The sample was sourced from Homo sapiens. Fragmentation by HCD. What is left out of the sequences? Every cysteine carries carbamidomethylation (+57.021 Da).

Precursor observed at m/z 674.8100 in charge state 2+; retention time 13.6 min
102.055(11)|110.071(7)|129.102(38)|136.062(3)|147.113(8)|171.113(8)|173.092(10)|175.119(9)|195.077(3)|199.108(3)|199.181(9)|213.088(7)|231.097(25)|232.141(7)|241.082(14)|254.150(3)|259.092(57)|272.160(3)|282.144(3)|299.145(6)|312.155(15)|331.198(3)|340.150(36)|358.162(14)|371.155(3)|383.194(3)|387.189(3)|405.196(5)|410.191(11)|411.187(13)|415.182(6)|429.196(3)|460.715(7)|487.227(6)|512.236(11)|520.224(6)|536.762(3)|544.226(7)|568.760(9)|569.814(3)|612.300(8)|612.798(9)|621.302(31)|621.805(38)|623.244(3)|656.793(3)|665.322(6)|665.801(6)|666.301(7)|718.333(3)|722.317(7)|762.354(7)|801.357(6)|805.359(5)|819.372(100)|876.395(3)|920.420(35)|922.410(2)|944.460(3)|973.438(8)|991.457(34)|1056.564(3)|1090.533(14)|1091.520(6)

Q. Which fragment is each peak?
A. 819.37 is y7; 259.09 is b2; 129.10 is y1-H2O; 340.15 is b3-H2O; 920.42 is y8; 991.46 is y9; 231.10 is a2; 241.08 is b2-H2O; 358.16 is b3; 1090.53 is y10; 411.19 is b4-H2O; 410.19 is y7++; 512.24 is b5-H2O; 102.06 is a1; 173.09 is AT internal; 973.44 is y9-H2O; 171.11 is VA internal; 147.11 is y1; 722.32 is y6; 666.30 is p-NH3++; 460.72 is y8++; 544.23 is PTTDE internal; 801.36 is y7-H2O; 665.80 is p-H2O++; 415.18 is PTTD internal; 520.22 is y4; 487.23 is y9-H2O++; 405.20 is y3; 199.11 is TP internal; 272.16 is VAT internal; 387.19 is y3-H2O; 536.76 is y10-H2O++; 254.15 is VAT-H2O internal; 429.20 is b4

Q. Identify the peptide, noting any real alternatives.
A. {"EEVATPTTDEEK": "99%"}

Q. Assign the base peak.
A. m/z 819.372 is due to y7, that is, the last 7 residues (PTTDEEK), charge 1+.

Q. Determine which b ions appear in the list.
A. b2, b3 and b4.

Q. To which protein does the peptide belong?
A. DNA-directed RNA polymerase I subunit RPA1 (POLR1A, O95602), residues 353 to 364.